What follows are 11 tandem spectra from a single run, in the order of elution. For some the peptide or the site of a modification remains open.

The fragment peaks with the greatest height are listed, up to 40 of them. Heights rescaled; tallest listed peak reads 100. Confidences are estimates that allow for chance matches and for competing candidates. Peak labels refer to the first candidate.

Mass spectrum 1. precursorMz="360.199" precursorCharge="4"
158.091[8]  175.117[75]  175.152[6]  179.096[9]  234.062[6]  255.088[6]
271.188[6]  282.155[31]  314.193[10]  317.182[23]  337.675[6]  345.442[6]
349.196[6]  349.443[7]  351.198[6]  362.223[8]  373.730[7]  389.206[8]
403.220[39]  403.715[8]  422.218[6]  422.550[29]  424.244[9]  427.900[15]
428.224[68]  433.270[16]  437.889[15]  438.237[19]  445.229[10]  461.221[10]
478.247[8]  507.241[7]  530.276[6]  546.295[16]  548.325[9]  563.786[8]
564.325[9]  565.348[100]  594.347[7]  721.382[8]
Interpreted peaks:
175.117: y1 +R
282.155: y4++ +TMR
403.220: y6++ +LE
317.182: b3++ +[TMTpro]-GRD
158.091: y1-NH3
314.193: y2-NH3
445.229: y3-NH3
Leading candidate: [TMTpro]-GRDLETMRR
Conf.: 98%
Next best: nothing close
Modified residues: a TMTpro tag on the N-terminus
Elemental formula: C52[13C]7H105N19[15N]2O18S
Calculated mass: 1436.7843 Da
Bond coverage: 3 of 8
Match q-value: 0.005
Stretches of unproven order: G1-D3, L4-E5, T6-R8

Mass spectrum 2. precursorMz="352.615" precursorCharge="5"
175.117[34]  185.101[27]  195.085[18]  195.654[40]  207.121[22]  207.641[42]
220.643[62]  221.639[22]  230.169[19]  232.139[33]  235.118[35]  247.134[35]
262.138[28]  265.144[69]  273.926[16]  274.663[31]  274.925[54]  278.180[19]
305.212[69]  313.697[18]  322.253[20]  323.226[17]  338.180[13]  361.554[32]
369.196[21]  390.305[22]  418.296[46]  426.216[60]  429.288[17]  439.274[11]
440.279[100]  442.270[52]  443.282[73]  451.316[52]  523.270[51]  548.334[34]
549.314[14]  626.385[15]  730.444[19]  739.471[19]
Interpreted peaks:
451.316: y1 +K[TMTpro]
442.270: b1 +[TMTpro]-H
221.639: b1++
278.180: b2++ +L
626.385: b3 +A
313.697: b3++
739.471: b4 +L
305.212: intact tag
Leading candidate: [TMTpro]-HLALHPHTPK[TMTpro]
Conf.: 90%
Next best: nothing close
Modified residues: a TMTpro tag on the N-terminus and a TMTpro tag on K10
Elemental formula: C69[13C]14H133N19[15N]4O18
Calculated mass: 1758.0550 Da
Bond coverage: 5 of 9
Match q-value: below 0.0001
Protein match: TELO2-interacting protein 1 homolog (TTI1, O43156)
Stretches of unproven order: H5-P9

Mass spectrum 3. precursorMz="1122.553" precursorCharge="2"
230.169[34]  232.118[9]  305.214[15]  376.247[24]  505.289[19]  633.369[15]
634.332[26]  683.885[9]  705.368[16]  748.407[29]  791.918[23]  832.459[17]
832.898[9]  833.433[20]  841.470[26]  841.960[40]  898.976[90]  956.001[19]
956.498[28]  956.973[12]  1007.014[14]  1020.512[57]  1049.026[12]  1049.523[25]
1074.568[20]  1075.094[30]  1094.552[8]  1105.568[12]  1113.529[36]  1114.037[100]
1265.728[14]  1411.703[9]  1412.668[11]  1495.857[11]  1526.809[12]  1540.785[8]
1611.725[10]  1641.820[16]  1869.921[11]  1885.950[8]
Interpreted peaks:
1411.703: y10
376.247: b1 +[TMTpro]-A
505.289: b2 +E
634.332: b3 +E
705.368: b4 +A
833.433: b5 +Q
1265.728: b6 +K[TMTpro]
683.885: b7++ +T
748.407: b8++ +E
791.918: b9++ +S
841.470: b10++ +V
898.976: b11++ +D
956.001: b12++ +N
1020.512: b13++ +E
1049.026: b14++ +G
832.459: b10-H2O++
1113.529: precursor-H2O++
1114.037: precursor-NH3++
305.214: intact tag
956.498: b12++ isotope
1049.523: b14++ isotope
Leading candidate: [TMTpro]-AEEAQK[TMTpro]TESVDNEGE
Conf.: 99%
Next best: nothing close
Modified residues: a TMTpro tag on the N-terminus and a TMTpro tag on K6
Elemental formula: C80[13C]14H152N20[15N]4O38
Calculated mass: 2243.1050 Da
Bond coverage: 14 of 14
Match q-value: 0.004
Protein match: High mobility group nucleosome-binding domain-containing protein 3 (HMGN3, Q15651)
Stretches of unproven order: none

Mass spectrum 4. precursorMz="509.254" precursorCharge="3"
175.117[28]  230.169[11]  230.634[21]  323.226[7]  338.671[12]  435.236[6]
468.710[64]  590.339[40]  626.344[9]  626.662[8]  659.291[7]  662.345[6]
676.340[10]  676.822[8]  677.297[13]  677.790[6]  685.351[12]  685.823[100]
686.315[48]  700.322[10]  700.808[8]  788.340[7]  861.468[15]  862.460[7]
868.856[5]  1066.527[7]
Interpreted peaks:
175.117: y1 +R
230.634: y3++ +RE
676.340: y5 +TD
338.671: y5++
468.710: y7++ +ME
590.339: b3 +[TMTpro]-GLD
788.340: y6-NH3
Leading candidate: [TMTpro]-GLDMETDRER
Conf.: 90%
Next best: nothing close
Modified residues: a TMTpro tag on the N-terminus
Elemental formula: C55[13C]7H105N17[15N]2O23S
Calculated mass: 1524.7527 Da
Bond coverage: 4 of 9
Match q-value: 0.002
Protein match: Helicase MOV-10 (MOV10, Q9HCE1)
Stretches of unproven order: G1-D3, M4-E5, T6-D7, R8-E9

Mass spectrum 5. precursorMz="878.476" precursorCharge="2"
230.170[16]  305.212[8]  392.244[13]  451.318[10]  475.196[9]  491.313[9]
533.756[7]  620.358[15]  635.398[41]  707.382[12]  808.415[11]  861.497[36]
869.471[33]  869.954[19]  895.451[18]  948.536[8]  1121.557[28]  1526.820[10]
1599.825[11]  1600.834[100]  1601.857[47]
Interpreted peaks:
451.318: y1 +K[TMTpro]
635.398: y3 +PS
861.497: y5 +PE
948.536: y6 +S
392.244: b1 +[TMTpro]-S
491.313: b2 +V
620.358: b3 +E
707.382: b4 +S
895.451: b6 +TS
1121.557: b8 +PE
869.471: precursor-H2O++
869.954: precursor-NH3++
305.212: intact tag
Leading candidate: [TMTpro]-SVESTSPEPSK[TMTpro]
Conf.: 99%
Next best: nothing close
Modified residues: a TMTpro tag on the N-terminus and a TMTpro tag on K11
Elemental formula: C63[13C]14H128N14[15N]4O27
Calculated mass: 1754.9547 Da
Bond coverage: 8 of 10
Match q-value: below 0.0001
Protein match: Protein SON (SON, P18583)
Stretches of unproven order: P7-E8, P9-S10

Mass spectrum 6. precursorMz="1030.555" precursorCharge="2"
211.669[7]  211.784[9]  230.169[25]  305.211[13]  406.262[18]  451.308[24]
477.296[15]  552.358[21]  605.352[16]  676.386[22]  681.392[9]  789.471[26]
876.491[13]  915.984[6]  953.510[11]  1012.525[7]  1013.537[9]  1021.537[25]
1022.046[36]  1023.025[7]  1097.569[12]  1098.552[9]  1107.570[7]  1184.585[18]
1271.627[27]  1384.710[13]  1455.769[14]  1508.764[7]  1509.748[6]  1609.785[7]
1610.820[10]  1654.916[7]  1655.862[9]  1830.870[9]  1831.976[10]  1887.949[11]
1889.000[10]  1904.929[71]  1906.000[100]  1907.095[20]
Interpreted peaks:
451.308: y1 +K[TMTpro]
552.358: y2 +T
681.392: y3 +E
953.510: y6 +GSQ
1097.569: y8 +GS
1184.585: y9 +S
1271.627: y10 +S
1384.710: y11 +L
1455.769: y12 +A
406.262: b1 +[TMTpro]-T
477.296: b2 +A
605.352: b3 +Q
676.386: b4 +A
789.471: b5 +L
876.491: b6 +S
1107.570: b9 +SGS
1508.764: b13
1609.785: b14 +T
1021.537: precursor-H2O++
1022.046: precursor-NH3++
305.211: intact tag
Leading candidate: [TMTpro]-TAQALSSGSGSQETK[TMTpro]
Conf.: 99%
Next best: nothing close
Modified residues: a TMTpro tag on the N-terminus and a TMTpro tag on K15
Elemental formula: C73[13C]14H148N20[15N]4O32
Calculated mass: 2059.1043 Da
Bond coverage: 11 of 14
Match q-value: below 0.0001
Protein match: Serine/threonine-protein kinase OSR1 (OXSR1, O95747)
Stretches of unproven order: G8-S9, G10-Q12

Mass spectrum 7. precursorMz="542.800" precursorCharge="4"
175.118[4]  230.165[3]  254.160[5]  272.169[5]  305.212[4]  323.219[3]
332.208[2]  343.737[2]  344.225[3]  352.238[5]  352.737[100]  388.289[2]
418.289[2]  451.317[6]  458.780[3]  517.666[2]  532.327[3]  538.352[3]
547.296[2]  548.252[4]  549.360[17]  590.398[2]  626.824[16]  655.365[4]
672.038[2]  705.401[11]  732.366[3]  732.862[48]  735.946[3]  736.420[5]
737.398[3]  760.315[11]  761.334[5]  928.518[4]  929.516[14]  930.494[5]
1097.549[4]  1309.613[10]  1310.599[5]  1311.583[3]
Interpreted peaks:
451.317: y1 +K[TMTpro]
352.737: y3++ +PR
458.780: y5++ +PD
705.401: b4
626.824: b8++
732.862: b10++ +PD
344.225: y3-NH3++
254.160: int PR
305.212: intact tag
Leading candidate: [TMTpro]-LTADFREDPDPRK[TMTpro]
Conf.: 90%
Next best: nothing close
Modified residues: a TMTpro tag on the N-terminus and a TMTpro tag on K13
Elemental formula: C83[13C]14H156N22[15N]4O29
Calculated mass: 2167.1883 Da
Bond coverage: 4 of 12
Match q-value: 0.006
Stretches of unproven order: L1-D4, F5-D8, P9-D10, P11-R12

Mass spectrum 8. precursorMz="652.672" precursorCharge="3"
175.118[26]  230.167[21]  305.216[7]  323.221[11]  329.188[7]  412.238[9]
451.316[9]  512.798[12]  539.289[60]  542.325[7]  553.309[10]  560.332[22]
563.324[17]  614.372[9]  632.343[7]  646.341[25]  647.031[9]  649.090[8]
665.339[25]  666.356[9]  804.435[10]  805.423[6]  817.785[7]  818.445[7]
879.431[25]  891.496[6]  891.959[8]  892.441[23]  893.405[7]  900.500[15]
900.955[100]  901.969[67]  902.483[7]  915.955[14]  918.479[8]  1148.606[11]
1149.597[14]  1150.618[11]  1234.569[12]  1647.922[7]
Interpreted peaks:
175.118: y1 +R
539.289: y9++
646.341: y11++ +VD
665.339: b4
879.431: b6 +VD
804.435: y6-NH3
918.479: y7-NH3
Leading candidate: [TMTpro]-SGTDVDAANLRETFR
Conf.: 60%
Next best: nothing close

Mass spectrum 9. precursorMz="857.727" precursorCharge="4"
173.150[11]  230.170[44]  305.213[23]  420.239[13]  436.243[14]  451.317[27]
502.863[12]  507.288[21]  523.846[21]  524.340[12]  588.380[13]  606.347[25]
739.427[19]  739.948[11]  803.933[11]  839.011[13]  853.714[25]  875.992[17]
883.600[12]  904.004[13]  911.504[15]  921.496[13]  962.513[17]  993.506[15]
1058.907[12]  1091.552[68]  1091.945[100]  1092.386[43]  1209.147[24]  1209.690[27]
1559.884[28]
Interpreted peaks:
451.317: y1 +K[TMTpro]
883.600: y2 +K[TMTpro]
523.846: y3++ +Y
739.427: y8++
803.933: y9++ +E
904.004: y11++ +EA
507.288: b2 +[TMTpro]-MA
606.347: b3 +V
962.513: b6 +LNE
875.992: b10++
911.504: b11++ +A
305.213: intact tag
Leading candidate: [TMTpro]-MAVLNEQVK[TMTpro]EAEGSSAEYK[TMTpro]K[TMTpro]
Conf.: 90%
Next best: nothing close
Modified residues: a TMTpro tag on the N-terminus, a TMTpro tag on K9, a TMTpro tag on K19 and a TMTpro tag on K20
Elemental formula: C126[13C]28H255N29[15N]8O46S
Calculated mass: 3426.9175 Da
Bond coverage: 10 of 19
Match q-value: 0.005
Protein match: Nuclear autoantigenic sperm protein (NASP, P49321)
Stretches of unproven order: M1-A2, L4-E6, Q7-K9, G13-E17

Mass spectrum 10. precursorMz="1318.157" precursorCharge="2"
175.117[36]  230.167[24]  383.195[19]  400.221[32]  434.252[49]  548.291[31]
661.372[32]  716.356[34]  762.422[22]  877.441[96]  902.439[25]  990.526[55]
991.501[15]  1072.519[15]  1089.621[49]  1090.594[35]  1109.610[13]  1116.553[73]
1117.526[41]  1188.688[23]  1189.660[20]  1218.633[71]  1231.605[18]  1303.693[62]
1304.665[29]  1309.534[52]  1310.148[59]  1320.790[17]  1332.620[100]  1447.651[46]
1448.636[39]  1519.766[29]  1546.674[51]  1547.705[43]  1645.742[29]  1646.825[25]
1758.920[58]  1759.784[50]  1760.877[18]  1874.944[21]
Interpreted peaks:
175.117: y1 +R
400.221: y3 +PQ
716.356: y6 +STQ
902.439: y8 +GE
1116.553: y10 +TL
1231.605: y11 +D
1332.620: y12 +T
1447.651: y13 +D
1758.920: y16 +LVV
434.252: b1 +[TMTpro]-E
548.291: b2 +N
661.372: b3 +L
762.422: b4 +T
877.441: b5 +D
990.526: b6 +L
1089.621: b7 +V
1188.688: b8 +V
1303.693: b9 +D
1519.766: b11 +TD
383.195: y3-NH3
Leading candidate: [TMTpro]-ENLTDLVVDTDTLGESTQPQR
Conf.: 99%
Next best: nothing close
Modified residues: a TMTpro tag on the N-terminus
Elemental formula: C104[13C]7H184N28[15N]2O43
Calculated mass: 2634.3309 Da
Bond coverage: 15 of 20
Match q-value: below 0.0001
Protein match: Mediator of DNA damage checkpoint protein 1 (MDC1, Q14676)
Stretches of unproven order: T12-L13, G14-E15, S16-Q18, P19-Q20

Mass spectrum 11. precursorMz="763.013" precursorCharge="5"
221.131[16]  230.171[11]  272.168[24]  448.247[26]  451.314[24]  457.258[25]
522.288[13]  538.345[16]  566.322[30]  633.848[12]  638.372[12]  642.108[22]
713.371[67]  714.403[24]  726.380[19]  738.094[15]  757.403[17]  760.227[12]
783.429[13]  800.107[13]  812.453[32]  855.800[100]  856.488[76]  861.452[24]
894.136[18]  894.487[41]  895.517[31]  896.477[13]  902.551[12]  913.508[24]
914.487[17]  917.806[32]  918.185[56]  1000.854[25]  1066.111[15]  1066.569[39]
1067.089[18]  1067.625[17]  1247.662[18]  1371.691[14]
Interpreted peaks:
451.314: y1 +K[TMTpro]
538.345: y2 +S
895.517: y5 +ELD
633.848: y8++ +PHH
726.380: y10++ +GQ
522.288: y11+++ +L
855.800: y18+++
566.322: b3 +[TMTpro]-GFG
812.453: b5 +FV
913.508: b6 +T
Leading candidate: [TMTpro]-GFGFVTFADPASVDK[TMTpro]VLGQPHHELDSK[TMTpro]
Conf.: 90%
Next best: nothing close
Modified residues: a TMTpro tag on the N-terminus, a TMTpro tag on K15 and a TMTpro tag on K27
Elemental formula: C156[13C]21H271N37[15N]6O49
Calculated mass: 3810.0562 Da
Bond coverage: 10 of 26
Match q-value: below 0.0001
Stretches of unproven order: G1-G3, F4-V5, F7-D9, P10-V16, G18-Q19, P20-H22, E23-D25

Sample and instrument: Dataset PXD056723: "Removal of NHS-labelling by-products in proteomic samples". The study covers Homo sapiens and Bos taurus. Tryptic digests labelled with TMTpro, quenched/treated with Tris, hydroxylamine or methylamine (or methanol, ammonium hydroxide for protein mix, 3 h); channels pooled and phosphopeptides enriched with magnetic Zr IMAC beads; LC-MS/MS on Orbitrap Ascend. Digest: trypsin. Fragment spectra were generated by HCD and measured on Orbitrap Ascend.